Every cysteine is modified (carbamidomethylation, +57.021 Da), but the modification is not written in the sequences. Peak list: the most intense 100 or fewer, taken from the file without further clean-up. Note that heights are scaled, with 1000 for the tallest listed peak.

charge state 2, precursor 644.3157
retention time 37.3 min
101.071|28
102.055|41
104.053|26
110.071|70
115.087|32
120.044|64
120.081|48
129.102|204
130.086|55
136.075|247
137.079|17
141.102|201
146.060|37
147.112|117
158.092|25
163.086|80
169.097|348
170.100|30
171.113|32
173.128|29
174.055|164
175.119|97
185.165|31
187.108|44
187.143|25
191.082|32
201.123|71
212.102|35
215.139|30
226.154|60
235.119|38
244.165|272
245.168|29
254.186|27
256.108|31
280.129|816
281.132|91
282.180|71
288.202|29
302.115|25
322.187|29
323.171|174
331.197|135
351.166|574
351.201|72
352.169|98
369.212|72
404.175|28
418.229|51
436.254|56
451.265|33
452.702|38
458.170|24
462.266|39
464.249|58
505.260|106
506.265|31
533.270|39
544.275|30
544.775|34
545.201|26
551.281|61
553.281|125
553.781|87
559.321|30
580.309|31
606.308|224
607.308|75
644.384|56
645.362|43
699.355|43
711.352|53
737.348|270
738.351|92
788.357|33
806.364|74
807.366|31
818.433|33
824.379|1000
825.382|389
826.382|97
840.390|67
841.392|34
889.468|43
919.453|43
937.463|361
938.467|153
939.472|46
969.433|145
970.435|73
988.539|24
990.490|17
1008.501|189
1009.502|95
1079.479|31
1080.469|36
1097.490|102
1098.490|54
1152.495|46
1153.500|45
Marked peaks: 101.071 = imm Q | 104.053 = imm M | 129.102 = y1-H2O | 130.086 = y1-NH3 | 141.102 = int AP-CO | 147.112 = y1 | 169.097 = int AP | 170.100 = int AP 13C | 173.128 = int LS-CO | 201.123 = int LS | 226.154 = y2-H2O | 244.165 = y2 | 245.168 = y2 13C | 280.129 = b3 | 281.132 = b3 13C | 282.180 = int PAL | 323.171 = a4 | 331.197 = y3 | 351.166 = b4 | 352.169 = b4 13C | 369.212 = int PALS | 418.229 = y4 | 436.254 = a5 | 464.249 = b5 | 505.260 = y5 | 506.265 = y5 13C | 533.270 = b6-H2O | 544.275 = y11-H2O++ | 544.775 = y11-H2O++ 13C | 551.281 = b6 | 553.281 = y11++ | 553.781 = y11++ 13C | 606.308 = y6 | 607.308 = y6 13C | 737.348 = y7 | 738.351 = y7 13C | 806.364 = y8-H2O | 807.366 = y8-H2O 13C | 824.379 = y8 | 825.382 = y8 13C | 826.382 = y8 13C2 | 919.453 = y9-H2O | 937.463 = y9 | 938.467 = y9 13C | 939.472 = y9 13C2 | 990.490 = y10-H2O | 1008.501 = y10 | 1009.502 = y10 13C
Match: (pyro)-QAPALSMTSSSPK (very high)
Mods: cyclisation to pyroglutamate on the N-terminus | Chemical formula: C54H90N14O20S | Error: -0.6 ppm | Matched intensity: 74% | Backbone bonds with an ion: 11 of 12 | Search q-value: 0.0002 | Protein's organism: Homo sapiens | Neutral mass: 1286.617 Da | Order taken from the database: Q1-A2

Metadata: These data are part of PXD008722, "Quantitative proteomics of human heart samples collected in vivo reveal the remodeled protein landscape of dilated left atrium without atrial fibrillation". The analysed material came from Homo sapiens. Recorded for this sample: material: right atrium biopsy; clinical group: mitral valve regurgitation; fraction: 11. Protease for the digest: trypsin. Acquired on Q Exactive with HCD.